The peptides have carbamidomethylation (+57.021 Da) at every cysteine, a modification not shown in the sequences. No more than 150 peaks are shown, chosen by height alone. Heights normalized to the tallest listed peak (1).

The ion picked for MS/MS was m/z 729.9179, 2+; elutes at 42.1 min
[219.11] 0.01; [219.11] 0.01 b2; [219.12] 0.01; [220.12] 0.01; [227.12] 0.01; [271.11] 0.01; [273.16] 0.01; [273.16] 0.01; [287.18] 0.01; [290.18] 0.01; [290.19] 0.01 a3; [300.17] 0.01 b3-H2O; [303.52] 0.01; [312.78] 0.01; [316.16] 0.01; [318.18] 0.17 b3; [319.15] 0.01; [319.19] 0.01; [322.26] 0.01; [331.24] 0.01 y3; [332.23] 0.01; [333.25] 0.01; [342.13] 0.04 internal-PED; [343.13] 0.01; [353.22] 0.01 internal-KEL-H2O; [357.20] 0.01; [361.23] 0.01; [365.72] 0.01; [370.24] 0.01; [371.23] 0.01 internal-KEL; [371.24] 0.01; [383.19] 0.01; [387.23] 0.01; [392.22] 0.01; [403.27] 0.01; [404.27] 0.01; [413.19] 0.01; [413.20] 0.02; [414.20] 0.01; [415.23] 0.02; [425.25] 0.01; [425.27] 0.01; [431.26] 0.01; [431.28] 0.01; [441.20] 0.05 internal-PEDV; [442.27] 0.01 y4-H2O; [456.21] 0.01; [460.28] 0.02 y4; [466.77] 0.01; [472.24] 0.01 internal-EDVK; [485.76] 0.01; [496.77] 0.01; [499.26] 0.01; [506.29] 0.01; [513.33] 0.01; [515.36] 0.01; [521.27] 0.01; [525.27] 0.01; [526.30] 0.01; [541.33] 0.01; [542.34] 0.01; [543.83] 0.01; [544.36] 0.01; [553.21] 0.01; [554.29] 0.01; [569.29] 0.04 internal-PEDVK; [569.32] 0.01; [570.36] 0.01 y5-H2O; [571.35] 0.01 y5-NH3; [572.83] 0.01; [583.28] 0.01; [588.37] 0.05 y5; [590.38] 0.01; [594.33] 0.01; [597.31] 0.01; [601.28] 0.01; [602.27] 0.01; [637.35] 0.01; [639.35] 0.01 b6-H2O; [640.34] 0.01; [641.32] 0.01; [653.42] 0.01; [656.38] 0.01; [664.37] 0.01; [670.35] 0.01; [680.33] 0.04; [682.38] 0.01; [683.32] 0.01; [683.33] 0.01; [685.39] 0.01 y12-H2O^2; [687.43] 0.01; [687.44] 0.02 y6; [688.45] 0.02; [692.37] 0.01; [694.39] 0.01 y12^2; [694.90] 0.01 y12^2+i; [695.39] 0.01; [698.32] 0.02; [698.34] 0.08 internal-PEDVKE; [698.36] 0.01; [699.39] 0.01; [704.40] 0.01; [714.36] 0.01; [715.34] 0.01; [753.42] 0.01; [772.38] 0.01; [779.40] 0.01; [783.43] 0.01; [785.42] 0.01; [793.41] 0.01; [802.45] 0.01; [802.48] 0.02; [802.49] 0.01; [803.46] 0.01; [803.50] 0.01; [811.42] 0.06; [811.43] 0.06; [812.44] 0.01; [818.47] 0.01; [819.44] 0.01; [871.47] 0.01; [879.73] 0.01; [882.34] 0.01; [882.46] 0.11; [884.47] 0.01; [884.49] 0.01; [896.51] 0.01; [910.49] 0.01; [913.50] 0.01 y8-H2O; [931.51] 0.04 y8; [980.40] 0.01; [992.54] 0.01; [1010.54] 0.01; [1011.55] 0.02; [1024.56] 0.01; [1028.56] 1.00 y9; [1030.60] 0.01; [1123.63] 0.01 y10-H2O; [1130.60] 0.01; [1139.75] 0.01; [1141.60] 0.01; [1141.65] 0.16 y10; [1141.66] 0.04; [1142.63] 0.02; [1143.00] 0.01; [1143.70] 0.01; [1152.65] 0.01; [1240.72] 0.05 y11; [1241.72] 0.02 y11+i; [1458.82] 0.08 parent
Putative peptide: AFVIPEDVKELAK, secure
Mods: none
Molecular formula: C68H111N15O20
Calculated mass: 1457.8130 Da
Precursor error: +5.7 ppm
Share of listed intensity explained: 65%

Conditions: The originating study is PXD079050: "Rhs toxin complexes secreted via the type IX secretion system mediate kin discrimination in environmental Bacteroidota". In terms of species, the sample is from Chryseobacterium nematophagum. Conditions of this sample: material: culture supernatant (secreted proteins); time: overnight culture; extract: TCA precipitation. enzyme=trypsin. The instrument was timsTOF HT.